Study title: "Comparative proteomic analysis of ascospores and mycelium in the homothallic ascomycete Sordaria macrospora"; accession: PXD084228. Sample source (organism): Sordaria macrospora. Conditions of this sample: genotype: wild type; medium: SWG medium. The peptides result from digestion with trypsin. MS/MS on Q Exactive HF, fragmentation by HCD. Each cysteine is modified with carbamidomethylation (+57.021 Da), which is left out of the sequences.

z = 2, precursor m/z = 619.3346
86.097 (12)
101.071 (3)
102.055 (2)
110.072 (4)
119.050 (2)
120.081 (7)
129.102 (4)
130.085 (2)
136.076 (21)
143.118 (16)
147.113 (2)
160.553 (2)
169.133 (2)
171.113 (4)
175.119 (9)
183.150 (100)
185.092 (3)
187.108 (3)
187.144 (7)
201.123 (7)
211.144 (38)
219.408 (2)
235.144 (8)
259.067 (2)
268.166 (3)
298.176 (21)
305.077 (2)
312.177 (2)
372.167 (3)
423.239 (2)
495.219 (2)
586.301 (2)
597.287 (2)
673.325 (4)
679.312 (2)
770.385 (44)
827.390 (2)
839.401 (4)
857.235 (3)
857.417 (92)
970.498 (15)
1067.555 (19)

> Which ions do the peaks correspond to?
imm. L/I 86.10
imm. F 120.08
imm. Y 136.08
a2 143.12
b2 171.11
y1 175.12
internal PI-CO 183.15
internal SP 185.09
internal IS 201.12
internal PI 211.14
b3 268.17
internal PIS 298.18
y3 423.24
y4 586.30
y5 673.33
y6 770.39
y7-H2O 839.40
y7 857.42
y8 970.50
y9 1067.56

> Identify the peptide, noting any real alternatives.
AVPISPSYFTR (prob. 0.99)

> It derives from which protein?
Small ribosomal subunit protein uS9m (SMACR_02672, A0A8S9A3G5), residues 79 to 89.

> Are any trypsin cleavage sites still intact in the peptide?
The peptide contains none.

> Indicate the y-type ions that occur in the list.
y1, y3, y4, y5, y6, y7, y8 and y9.

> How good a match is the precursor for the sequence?
The expected m/z is 619.3324, making the error +3.5 ppm.